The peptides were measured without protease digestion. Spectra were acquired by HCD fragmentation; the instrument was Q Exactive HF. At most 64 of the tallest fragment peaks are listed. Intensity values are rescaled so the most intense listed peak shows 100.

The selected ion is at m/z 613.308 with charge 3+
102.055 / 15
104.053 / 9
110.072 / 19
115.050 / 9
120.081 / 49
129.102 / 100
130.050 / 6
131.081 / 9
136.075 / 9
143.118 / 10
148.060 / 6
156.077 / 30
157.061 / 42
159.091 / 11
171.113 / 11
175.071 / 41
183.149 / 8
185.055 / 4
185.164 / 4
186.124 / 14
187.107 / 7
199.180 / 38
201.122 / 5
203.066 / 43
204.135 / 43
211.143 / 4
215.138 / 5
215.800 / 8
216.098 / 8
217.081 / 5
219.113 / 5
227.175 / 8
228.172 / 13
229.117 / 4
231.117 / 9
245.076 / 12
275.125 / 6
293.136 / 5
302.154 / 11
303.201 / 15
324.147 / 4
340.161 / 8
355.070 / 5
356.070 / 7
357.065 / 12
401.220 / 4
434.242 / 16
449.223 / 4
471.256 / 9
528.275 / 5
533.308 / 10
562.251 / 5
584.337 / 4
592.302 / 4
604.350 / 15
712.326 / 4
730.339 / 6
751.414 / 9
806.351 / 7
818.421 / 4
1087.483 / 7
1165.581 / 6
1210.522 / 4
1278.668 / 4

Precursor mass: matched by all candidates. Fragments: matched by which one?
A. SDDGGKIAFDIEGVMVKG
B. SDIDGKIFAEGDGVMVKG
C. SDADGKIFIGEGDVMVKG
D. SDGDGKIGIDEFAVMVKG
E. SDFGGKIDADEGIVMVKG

Candidate D, SDGDGKIGIDEFAVMVKG. b and y ions matched to peaks: 8 for A, 6 for B, 6 for C, 12 for D and 6 for E.

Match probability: 0.99
Matched peaks: 102.055 = imm E; 104.053 = imm M; 120.081 = imm F; 175.071 = a2; 185.055 = b2-H2O; 186.124 = y2-H2O; 187.107 = y2-NH3; 203.066 = b2; 204.135 = y2; 302.154 = int AVM; 303.201 = y3; 401.220 = int AVMV; 434.242 = y4; 449.223 = int FAVM; 533.308 = y5; 604.350 = y6; 712.326 = b8-H2O; 730.339 = b8; 751.414 = y7; 818.421 = y16^2+; 1087.483 = b11; 1165.581 = y11; 1278.668 = y12